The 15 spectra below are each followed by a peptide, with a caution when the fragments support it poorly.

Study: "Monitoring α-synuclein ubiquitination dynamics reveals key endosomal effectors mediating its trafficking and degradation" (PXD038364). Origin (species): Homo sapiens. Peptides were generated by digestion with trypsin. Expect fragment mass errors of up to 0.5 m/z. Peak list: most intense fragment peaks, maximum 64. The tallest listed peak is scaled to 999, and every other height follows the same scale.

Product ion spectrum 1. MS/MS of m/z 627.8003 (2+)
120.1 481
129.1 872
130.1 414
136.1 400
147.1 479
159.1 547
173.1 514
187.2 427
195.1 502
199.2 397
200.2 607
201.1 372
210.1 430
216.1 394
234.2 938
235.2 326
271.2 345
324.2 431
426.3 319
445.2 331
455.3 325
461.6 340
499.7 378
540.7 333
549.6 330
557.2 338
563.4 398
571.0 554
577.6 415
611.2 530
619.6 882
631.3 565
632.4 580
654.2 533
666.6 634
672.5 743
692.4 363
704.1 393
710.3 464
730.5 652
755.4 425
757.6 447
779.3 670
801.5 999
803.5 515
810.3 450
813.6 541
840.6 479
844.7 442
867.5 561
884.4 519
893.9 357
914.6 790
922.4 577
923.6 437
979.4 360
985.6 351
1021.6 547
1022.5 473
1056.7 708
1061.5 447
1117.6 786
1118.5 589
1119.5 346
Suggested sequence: HGELWC[+125.0477]AVSK
How sure: high, 90%
Not ruled out: nothing close
Protein's organism: Homo sapiens
Fragment matches:
147.1 → y1
159.1 → Imm-W
195.1 → b2
234.2 → y2
324.2 → b3
632.4 → y5
922.4 → b7
923.6 → b7 13C
1021.6 → b8
1117.6 → y9
1118.5 → y9 13C

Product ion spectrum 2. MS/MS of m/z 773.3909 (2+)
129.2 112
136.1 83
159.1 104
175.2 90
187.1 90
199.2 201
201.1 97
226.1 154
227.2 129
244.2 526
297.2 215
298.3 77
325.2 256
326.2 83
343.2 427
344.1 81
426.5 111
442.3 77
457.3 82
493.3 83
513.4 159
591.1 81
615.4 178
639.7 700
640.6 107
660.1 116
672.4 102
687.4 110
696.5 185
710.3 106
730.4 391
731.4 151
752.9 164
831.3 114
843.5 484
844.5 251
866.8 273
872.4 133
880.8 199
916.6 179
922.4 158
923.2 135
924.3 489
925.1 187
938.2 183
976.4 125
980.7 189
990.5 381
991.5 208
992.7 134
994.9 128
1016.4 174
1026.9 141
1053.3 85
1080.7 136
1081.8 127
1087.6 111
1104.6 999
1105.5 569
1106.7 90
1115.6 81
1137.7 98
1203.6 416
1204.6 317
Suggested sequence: ENVVNFIDC[+125.0477]LVR
How sure: high, 90%
Not ruled out: nothing close
Protein's organism: Homo sapiens
Fragment matches:
175.2 → y1
226.1 → b2-H2O
244.2 → b2
325.2 → b3-H2O
343.2 → b3
442.3 → b4
615.4 → y4
730.4 → y5
731.4 → y5 13C
843.5 → y6
844.5 → y6 13C
990.5 → y7
991.5 → y7 13C
1087.6 → y8-NH3
1104.6 → y8
1105.5 → y8 13C
1203.6 → y9
1204.6 → y9 13C

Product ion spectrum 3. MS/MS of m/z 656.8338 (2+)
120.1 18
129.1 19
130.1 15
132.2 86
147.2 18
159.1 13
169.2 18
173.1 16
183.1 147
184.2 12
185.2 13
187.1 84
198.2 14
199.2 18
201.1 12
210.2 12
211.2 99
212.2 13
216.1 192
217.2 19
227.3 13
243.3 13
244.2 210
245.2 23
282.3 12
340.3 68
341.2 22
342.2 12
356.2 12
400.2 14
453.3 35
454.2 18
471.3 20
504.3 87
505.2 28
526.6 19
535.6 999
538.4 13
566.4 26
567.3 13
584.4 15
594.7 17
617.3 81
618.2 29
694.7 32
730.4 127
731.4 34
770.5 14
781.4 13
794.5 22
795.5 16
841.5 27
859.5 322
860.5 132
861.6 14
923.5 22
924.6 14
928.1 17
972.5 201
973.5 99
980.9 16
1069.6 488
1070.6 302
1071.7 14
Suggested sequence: GWPLELLC[+125.0477]EK
How sure: moderate, 75%
Not ruled out: GWPLELIC[+125.0477]EK (very low, 15%)
I/L variants: identical fragment masses.
Fragment matches for the first candidate:
216.1 → a2
244.2 → b2
341.2 → b3
504.3 → y3
505.2 → y3 13C
535.6 → y8(2+)
617.3 → y4
618.2 → y4 13C
730.4 → y5
731.4 → y5 13C
841.5 → y6-H2O
859.5 → y6
860.5 → y6 13C
972.5 → y7
973.5 → y7 13C
1069.6 → y8
1070.6 → y8 13C

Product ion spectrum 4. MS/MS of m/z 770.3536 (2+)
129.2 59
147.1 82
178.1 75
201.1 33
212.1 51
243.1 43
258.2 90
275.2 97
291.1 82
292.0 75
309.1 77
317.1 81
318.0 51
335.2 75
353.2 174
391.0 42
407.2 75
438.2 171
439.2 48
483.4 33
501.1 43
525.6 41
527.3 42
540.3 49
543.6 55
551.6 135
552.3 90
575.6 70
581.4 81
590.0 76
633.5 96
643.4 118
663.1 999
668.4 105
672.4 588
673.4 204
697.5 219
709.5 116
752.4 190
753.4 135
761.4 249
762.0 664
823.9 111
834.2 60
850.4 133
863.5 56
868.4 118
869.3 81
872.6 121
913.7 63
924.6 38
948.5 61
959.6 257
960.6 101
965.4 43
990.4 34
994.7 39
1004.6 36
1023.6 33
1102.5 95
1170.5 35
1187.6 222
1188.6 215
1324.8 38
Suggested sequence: NTHC[+125.0477]SSLPHYQK
How sure: high, 90%
Not ruled out: nothing close
Protein's organism: Homo sapiens
Fragment matches:
129.2 → y1-H2O
147.1 → y1
258.2 → y2-NH3
275.2 → y2
335.2 → b3-H2O
353.2 → b3
438.2 → y3
439.2 → y3 13C
581.4 → b4
633.5 → b10(2+)
663.1 → y10(2+)
668.4 → b5
672.4 → y5
673.4 → y5 13C
697.5 → b11(2+)
761.4 → precursor-H2O(2+)
850.4 → b7-H2O
868.4 → b7
869.3 → b7 13C
872.6 → y7
948.5 → b8-NH3
959.6 → y8
960.6 → y8 13C
965.4 → b8
1102.5 → b9
1170.5 → y9-NH3
1187.6 → y9

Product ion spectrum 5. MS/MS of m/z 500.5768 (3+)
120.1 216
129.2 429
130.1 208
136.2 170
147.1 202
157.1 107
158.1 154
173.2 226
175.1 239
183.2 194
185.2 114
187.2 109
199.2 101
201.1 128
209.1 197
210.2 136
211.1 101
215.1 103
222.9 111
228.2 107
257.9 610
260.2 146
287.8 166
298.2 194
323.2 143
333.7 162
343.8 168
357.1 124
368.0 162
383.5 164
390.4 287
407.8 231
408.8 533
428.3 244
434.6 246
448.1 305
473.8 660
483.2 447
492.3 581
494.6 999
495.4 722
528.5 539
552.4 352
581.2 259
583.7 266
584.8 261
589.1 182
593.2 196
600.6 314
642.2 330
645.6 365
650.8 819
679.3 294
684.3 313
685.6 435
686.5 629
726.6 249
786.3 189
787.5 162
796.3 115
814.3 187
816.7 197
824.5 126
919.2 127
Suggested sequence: EADEGC[+125.0477]KKPLER
How sure: high, 90%
Not ruled out: nothing close
Protein's organism: Homo sapiens
Fragment matches:
157.1 → y1-H2O
158.1 → y1-NH3
175.1 → y1
183.2 → b2-H2O
201.1 → b2
257.9 → y6(3+) or y4(2+)
298.2 → b3-H2O
333.7 → y7(3+)
494.6 → precursor-H2O(3+)
528.5 → y8(2+)
593.2 → y9(2+)
642.2 → y5
650.8 → y10(2+)
685.6 → y11(2+)

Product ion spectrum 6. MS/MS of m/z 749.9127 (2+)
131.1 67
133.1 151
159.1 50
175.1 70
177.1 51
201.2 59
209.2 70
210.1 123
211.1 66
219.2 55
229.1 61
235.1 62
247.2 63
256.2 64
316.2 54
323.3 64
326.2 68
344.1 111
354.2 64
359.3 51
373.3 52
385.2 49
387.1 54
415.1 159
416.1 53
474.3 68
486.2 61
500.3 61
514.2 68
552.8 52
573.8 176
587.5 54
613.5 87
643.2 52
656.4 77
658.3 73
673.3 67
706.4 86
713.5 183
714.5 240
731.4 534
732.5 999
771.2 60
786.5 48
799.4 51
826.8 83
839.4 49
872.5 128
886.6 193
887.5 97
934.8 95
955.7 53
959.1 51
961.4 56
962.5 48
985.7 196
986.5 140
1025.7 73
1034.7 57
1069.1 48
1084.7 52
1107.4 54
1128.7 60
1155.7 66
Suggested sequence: DC[+125.0477]AVLSAIIDLIK
How sure: high, 90%
Not ruled out: nothing close
Protein's organism: Homo sapiens
Fragment matches:
316.2 → a2
326.2 → b2-H2O
344.1 → b2
373.3 → y3
387.1 → a3
415.1 → b3
416.1 → b3 13C
486.2 → a4
514.2 → b4
714.5 → y6
872.5 → y8
985.7 → y9
986.5 → y9 13C
1084.7 → y10
1155.7 → y11

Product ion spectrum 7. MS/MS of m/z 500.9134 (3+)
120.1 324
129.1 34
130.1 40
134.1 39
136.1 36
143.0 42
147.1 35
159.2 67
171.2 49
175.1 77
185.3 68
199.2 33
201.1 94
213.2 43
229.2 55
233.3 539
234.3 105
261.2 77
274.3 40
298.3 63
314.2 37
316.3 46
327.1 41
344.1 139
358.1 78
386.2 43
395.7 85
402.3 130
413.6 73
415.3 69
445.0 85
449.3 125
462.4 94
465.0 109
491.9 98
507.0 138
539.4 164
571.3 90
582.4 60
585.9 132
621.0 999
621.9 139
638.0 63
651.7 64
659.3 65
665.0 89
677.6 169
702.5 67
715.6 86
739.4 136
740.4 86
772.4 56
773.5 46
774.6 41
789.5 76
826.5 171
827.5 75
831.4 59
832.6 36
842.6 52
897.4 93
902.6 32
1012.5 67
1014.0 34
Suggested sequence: FIC[+125.0477]DASSLHQVR
How sure: high, 90%
Not ruled out: nothing close
Protein's organism: Homo sapiens
Fragment matches:
120.1 → Imm-F
175.1 → y1
233.3 → a2
261.2 → b2
274.3 → y2
402.3 → y3
449.3 → y8(2+)
507.0 → y9(2+)
539.4 → y4
621.0 → y10(2+)
677.6 → y11(2+)
739.4 → y6
826.5 → y7
827.5 → y7 13C
897.4 → y8
1012.5 → y9

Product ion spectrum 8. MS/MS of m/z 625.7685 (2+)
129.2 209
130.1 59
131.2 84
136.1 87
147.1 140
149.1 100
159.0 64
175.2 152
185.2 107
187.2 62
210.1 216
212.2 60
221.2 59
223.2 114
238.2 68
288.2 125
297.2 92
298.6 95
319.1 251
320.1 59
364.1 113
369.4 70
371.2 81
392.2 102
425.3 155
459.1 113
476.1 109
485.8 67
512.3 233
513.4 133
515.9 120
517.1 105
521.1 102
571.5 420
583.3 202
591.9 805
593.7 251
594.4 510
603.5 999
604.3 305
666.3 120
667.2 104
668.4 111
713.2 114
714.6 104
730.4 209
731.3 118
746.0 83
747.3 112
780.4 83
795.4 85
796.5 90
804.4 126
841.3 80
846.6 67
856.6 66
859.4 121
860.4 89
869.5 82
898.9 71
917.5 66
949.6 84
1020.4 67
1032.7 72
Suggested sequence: C[+125.0477]YEM[+15.9949]ASHLR
How sure: high, 90%
Not ruled out: nothing close
Protein's organism: Homo sapiens
Fragment matches:
136.1 → Imm-Y
175.2 → y1
288.2 → y2
364.1 → a2
392.2 → b2
425.3 → y3
512.3 → y4
521.1 → b3
583.3 → y5
730.4 → y6
731.3 → y6 13C
859.4 → y7

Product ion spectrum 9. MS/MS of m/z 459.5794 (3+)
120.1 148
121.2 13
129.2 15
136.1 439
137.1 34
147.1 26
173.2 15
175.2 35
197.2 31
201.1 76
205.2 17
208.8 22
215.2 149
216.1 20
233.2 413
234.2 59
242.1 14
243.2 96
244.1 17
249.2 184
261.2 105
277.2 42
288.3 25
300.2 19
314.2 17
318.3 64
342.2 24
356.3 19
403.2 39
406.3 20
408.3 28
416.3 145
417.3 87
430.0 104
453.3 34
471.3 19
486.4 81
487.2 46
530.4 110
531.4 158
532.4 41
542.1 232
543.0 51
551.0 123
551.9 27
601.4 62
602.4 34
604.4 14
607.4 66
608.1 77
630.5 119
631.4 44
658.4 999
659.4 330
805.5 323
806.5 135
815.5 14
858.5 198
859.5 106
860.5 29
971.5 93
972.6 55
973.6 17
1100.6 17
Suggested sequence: YLELC[+125.0477]VDLRK
How sure: high, 90%
Not ruled out: nothing close
Protein's organism: Homo sapiens
Fragment matches:
136.1 → Imm-Y
147.1 → y1
208.8 → y3(2+)
249.2 → a2
277.2 → b2
416.3 → y3
430.0 → y6(2+)
486.4 → y7(2+)
531.4 → y4
532.4 → y4 13C
551.0 → y8(2+)
630.5 → y5
631.4 → y5 13C
858.5 → y6
859.5 → y6 13C
971.5 → y7
972.6 → y7 13C
1100.6 → y8

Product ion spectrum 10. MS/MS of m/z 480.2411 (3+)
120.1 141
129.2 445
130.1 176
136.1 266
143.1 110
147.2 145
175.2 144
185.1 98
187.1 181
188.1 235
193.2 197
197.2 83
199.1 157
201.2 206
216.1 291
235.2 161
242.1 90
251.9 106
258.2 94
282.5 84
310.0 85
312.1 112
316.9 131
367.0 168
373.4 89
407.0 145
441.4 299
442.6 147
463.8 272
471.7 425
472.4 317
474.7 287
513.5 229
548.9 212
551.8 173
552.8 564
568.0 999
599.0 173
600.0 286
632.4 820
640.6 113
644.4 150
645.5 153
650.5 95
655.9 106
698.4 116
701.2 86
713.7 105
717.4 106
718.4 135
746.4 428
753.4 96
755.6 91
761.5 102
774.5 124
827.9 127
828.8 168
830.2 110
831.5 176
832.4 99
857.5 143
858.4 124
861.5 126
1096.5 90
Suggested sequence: KITGLC[+125.0477]QEEHR
How sure: high, 90%
Not ruled out: nothing close
Protein's organism: Homo sapiens
Fragment matches:
175.2 → y1
242.1 → b2
312.1 → y2
463.8 → y6(2+)
513.5 → b5
548.9 → y8(2+)
632.4 → b10(2+)
655.9 → y10(2+)
698.4 → y5
1096.5 → y8

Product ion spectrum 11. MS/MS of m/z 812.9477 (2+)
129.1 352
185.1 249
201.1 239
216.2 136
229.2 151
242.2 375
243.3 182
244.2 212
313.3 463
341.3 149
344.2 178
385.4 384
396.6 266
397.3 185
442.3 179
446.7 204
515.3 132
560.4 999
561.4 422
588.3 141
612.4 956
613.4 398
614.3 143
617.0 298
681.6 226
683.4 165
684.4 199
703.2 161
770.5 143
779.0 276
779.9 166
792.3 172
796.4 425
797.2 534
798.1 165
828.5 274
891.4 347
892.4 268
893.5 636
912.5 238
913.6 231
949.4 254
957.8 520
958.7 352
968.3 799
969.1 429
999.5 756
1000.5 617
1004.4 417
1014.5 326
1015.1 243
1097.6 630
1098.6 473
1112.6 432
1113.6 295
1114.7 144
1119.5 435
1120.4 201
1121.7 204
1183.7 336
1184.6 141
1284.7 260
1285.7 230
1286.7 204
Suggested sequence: LAGVTALSC[+125.0477]WLPLR
How sure: high, 90%
Not ruled out: nothing close
Protein's organism: Homo sapiens
Fragment matches:
185.1 → b2
242.2 → b3
313.3 → a4
341.3 → b4
385.4 → y3
442.3 → b5
683.4 → y11-H2O(2+)
684.4 → y5
912.5 → y6
999.5 → y7
1112.6 → y8
1113.6 → y8 13C
1183.7 → y9
1184.6 → y9 13C
1284.7 → y10
1285.7 → y10 13C

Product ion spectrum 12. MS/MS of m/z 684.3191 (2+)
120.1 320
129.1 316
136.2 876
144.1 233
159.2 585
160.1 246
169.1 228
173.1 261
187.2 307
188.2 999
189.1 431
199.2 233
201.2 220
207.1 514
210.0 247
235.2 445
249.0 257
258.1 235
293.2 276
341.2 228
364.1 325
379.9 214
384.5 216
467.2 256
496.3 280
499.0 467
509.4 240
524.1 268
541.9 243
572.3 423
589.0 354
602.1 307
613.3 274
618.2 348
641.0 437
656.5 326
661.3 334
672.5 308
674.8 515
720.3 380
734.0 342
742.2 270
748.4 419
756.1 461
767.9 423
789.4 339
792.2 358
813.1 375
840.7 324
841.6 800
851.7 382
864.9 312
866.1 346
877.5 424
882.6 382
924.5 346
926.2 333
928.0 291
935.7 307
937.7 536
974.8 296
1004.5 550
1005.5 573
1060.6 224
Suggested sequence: AYEYVEC[+125.0477]PIR
How sure: high, 90%
Not ruled out: nothing close
Protein's organism: Homo sapiens
Fragment matches:
136.2 → Imm-Y
207.1 → a2
235.2 → b2
364.1 → b3
509.4 → b4-H2O
613.3 → y4
841.6 → y6
1004.5 → y7

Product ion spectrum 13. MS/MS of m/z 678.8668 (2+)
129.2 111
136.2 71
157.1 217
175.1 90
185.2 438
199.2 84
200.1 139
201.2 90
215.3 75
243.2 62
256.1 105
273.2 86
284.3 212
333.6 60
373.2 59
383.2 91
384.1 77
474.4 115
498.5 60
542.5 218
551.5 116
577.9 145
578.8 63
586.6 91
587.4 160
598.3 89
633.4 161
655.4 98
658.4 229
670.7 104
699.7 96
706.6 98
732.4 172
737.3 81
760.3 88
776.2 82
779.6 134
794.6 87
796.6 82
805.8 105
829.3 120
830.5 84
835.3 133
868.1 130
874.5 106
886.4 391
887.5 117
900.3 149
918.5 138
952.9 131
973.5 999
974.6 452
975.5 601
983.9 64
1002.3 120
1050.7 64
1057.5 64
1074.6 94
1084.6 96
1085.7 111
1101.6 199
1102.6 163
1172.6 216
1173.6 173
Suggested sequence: LAAQSC[+125.0477]ALSLVR
How sure: high, 90%
Not ruled out: nothing close
Protein's organism: Homo sapiens
Fragment matches:
157.1 → a2 or y1-H2O
175.1 → y1
185.2 → b2
256.1 → b3
474.4 → y4
551.5 → y9(2+)
587.4 → y5
658.4 → y6
886.4 → y7
887.5 → y7 13C
973.5 → y8
974.6 → y8 13C
1084.6 → y9-NH3
1101.6 → y9
1102.6 → y9 13C
1172.6 → y10
1173.6 → y10 13C

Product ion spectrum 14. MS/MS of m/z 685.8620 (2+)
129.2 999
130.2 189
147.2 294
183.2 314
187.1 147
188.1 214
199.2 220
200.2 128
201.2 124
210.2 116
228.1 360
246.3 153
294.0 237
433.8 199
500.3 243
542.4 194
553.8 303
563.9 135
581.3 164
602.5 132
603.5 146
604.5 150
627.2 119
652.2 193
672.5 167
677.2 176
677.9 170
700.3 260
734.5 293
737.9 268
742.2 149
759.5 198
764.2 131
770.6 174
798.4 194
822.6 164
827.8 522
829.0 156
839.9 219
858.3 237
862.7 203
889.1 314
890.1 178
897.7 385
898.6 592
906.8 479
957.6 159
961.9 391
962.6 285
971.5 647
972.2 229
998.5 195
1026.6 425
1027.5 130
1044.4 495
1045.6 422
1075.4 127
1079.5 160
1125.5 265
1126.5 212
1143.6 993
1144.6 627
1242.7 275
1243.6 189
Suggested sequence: KVVGC[+125.0477]SC[+125.0477]VVVK
How sure: high, 90%
Not ruled out: nothing close
Protein's organism: Homo sapiens
Fragment matches:
129.2 → y1-H2O
147.2 → y1
210.2 → b2-H2O
228.1 → b2
246.3 → y2
672.5 → y5
677.2 → precursor-H2O(2+)
759.5 → y6
1026.6 → b8
1027.5 → b8 13C
1044.4 → y8
1125.5 → b9
1126.5 → b9 13C
1143.6 → y9
1144.6 → y9 13C
1242.7 → y10
1243.6 → y10 13C

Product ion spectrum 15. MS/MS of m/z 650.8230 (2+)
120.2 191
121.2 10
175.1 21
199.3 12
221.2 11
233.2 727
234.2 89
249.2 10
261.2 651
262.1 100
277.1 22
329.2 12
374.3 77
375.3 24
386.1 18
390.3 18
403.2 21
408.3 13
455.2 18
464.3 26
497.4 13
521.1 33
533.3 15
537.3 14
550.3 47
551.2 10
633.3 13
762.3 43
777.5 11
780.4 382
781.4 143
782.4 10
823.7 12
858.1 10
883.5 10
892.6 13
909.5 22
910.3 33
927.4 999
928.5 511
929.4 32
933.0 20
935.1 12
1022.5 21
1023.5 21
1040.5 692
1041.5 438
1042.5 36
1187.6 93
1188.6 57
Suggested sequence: LFIFETFC[+125.0477]R
How sure: high, 90%
Not ruled out: nothing close
Protein's organism: Homo sapiens
Fragment matches:
120.2 → Imm-F
175.1 → y1
233.2 → a2
261.2 → b2
374.3 → b3
375.3 → b3 13C
403.2 → y2
464.3 → y6(2+)
550.3 → y3
551.2 → y3 13C
762.3 → y5-H2O
780.4 → y5
781.4 → y5 13C
909.5 → y6-H2O
910.3 → y6-NH3
927.4 → y6
928.5 → y6 13C
1022.5 → y7-H2O
1023.5 → y7-NH3
1040.5 → y7
1041.5 → y7 13C
1187.6 → y8
1188.6 → y8 13C